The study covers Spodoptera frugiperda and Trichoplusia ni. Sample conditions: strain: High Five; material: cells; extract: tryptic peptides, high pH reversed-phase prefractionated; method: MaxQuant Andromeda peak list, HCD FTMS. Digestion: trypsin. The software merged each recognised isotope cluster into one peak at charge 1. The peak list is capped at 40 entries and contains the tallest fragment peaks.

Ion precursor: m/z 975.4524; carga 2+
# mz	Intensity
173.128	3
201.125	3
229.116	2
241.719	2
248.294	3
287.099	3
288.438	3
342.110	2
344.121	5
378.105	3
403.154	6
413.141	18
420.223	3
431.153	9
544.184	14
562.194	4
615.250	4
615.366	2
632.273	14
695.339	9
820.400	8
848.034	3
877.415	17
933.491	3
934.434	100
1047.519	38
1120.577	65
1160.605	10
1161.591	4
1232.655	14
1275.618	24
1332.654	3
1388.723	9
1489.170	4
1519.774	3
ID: (+43.01)-DQGSMLDLIGGGSQQSASR
Reliability: highly likely, 85%
Mass error: -0.3 ppm
Share of listed intensity explained: 64%
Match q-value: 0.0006
Observed mass: 1948.890 Da
Ion assignments: b2 = 287.099; b3 = 344.121; b4-H2O = 413.141; y4 = 420.223; b4 = 431.153; b5-H2O = 544.184; b5 = 562.194; y8 = 820.400; y9 = 877.415; y10 = 934.434; y11 = 1047.519; y12 = 1160.605; y13 = 1275.618; y14 = 1388.723; y15 = 1519.774